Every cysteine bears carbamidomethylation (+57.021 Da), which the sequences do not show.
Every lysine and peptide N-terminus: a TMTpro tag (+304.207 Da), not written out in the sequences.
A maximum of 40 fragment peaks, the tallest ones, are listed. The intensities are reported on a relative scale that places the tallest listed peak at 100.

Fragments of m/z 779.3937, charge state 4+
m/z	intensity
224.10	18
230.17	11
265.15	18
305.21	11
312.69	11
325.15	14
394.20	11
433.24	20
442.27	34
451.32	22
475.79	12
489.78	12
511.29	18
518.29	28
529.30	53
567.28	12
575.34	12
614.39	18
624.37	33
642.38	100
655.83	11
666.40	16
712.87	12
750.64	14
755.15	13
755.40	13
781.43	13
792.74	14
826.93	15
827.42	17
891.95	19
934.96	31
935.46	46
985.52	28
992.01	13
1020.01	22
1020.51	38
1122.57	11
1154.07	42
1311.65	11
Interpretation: HSLPS[Phospho]GLGLSETQITSHGFDNTK, 98%
Theoretical neutral mass: 3113.5680 Da
Share of listed intensity explained: 73%
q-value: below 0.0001
Protein's organism: Homo sapiens
Measured neutral mass: 3113.546 Da
Matched peaks:
  265.15 b2^2+
  305.21 tag ion
  312.69 b3-H2O^2+
  433.24 b6-H3PO4^2+
  442.27 b1
  451.32 y1
  489.78 b7-H3PO4^2+
  511.29 b2-H2O
  518.29 b8-H3PO4^2+
  529.30 b2
  567.28 b8^2+
  614.39 a3
  624.37 b3-H2O
  642.38 b3
  655.83 y9^2+
  666.40 y3
  781.43 y4
  826.93 y12^2+
  827.42 y12^2+ isotope
  934.96 y14^2+
  935.46 y14^2+ isotope
  985.52 y6
  1020.01 y16^2+
  1020.51 y16^2+ isotope
  1122.57 y7

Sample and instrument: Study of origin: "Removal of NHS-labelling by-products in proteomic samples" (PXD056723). Organisms in this study: Homo sapiens and Bos taurus. Tryptic digests labelled with TMTpro, quenched/treated with Tris, hydroxylamine or methylamine (or methanol, ammonium hydroxide for protein mix, 3 h); channels pooled and phosphopeptides enriched with magnetic Zr IMAC beads; LC-MS/MS on Orbitrap Ascend. The sample: strain: Expi293; material: cell line tryptic peptides; treatment: pooled quench conditions; extract: phosphopeptide enriched (Zr IMAC); pooled channels: Tris, hydroxylamine, methylamine quench. Digested with trypsin. The mass spectrometer used was Orbitrap Ascend, with HCD as the fragmentation method.